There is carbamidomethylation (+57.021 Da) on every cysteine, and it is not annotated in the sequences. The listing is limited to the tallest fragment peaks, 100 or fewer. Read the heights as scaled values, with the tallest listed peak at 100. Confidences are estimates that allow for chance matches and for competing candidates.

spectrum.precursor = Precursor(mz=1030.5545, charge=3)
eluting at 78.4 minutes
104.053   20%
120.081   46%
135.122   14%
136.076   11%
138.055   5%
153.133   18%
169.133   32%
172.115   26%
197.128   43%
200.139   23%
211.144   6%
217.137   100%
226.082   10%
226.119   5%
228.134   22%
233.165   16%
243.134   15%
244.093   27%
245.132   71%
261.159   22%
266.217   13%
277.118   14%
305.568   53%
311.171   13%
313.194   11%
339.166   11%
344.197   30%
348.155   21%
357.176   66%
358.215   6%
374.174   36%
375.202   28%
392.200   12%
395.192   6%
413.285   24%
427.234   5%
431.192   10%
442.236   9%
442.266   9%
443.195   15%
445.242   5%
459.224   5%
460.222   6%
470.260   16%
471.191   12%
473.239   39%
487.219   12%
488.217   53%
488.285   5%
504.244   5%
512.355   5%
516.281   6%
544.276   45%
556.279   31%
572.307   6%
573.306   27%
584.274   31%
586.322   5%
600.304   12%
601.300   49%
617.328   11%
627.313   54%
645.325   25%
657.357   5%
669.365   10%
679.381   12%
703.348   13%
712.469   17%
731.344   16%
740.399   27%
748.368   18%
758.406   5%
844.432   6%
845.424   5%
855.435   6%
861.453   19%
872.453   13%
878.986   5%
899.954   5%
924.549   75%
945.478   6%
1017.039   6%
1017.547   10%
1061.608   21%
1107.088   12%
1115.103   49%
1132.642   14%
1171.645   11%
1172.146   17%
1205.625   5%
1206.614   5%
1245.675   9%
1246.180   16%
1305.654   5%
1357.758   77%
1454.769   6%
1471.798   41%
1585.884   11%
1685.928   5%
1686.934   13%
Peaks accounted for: 153.133 = y1 +K(+6.02); 266.217 = y2 +L; 413.285 = y3 +F; 512.355 = y4 +V; 712.469 = y6 +LS; 924.549 = y8 +PD; 1061.608 = y9 +H; 1132.642 = y10 +A; 1357.758 = y12 +PQ; 679.381 = y12^2; 1471.798 = y13 +N; 1685.928 = y15 +TI; 878.986 = y16^2 +A; 1017.039 = y18^2 +FE; 1115.103 = y20^2 +PV; 1171.645 = y21^2 +L; 245.132 = b2 +ML; 374.174 = b3 +E; 488.217 = b4 +N; 601.300 = b5 +I; 748.368 = b6 +F; 861.453 = b7 +L; 135.122 = y1-18; 1454.769 = y13-17; 471.191 = b4-17; 584.274 = b5-17; 731.344 = b6-17; 844.432 = b7-17; 217.137 = a2; 460.222 = a4; 573.306 = a5; 169.133 = int PV-28; 197.128 = int PV; 200.139 = int NI-28; 211.144 = int LP; 226.082 = int EN-18; 226.119 = int PQ; 228.134 = int NI; 233.165 = int IF-28; 243.134 = int LE; 244.093 = int EN; 261.159 = int IF; 277.118 = int FE; 339.166 = int LEN-18; 344.197 = int PVF; 348.155 = int FEA; 357.176 = int LEN; 358.215 = int FLP; 375.202 = int NIF; 470.260 = int LENI; 473.239 = int PVFE; 488.285 = int NIFL; 504.244 = int ENIF; 544.276 = int PVFEA; 645.325 = int PVFEAT; 104.053 = imm. M; 120.081 = imm. F; 845.424 = b7-17+i; 1017.547 = y18^2+i; 1172.146 = y21^2+i
Peptide call: MLENIFLPVFEATINPQAHPDLSVFLK(+6.02)
Match confidence: 99%
Not ruled out: none close
Modifications: a heavy SILAC label on K27
Molecular formula: C139[13C]6H223N33O39S
Calculated monoisotopic mass: 3088.6403 Da
Bond coverage: 19 of 26
Measured neutral mass: 3088.642 Da
Residues the ladder does not order: M1-L2, P8-V9, F10-E11, T13-I14, P16-Q17, P20-D21, L22-S23

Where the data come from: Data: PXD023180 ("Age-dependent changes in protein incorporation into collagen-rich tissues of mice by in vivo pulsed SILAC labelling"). The sample derives from Mus musculus. The digesting enzyme was trypsin. MS2 fragmentation method: HCD.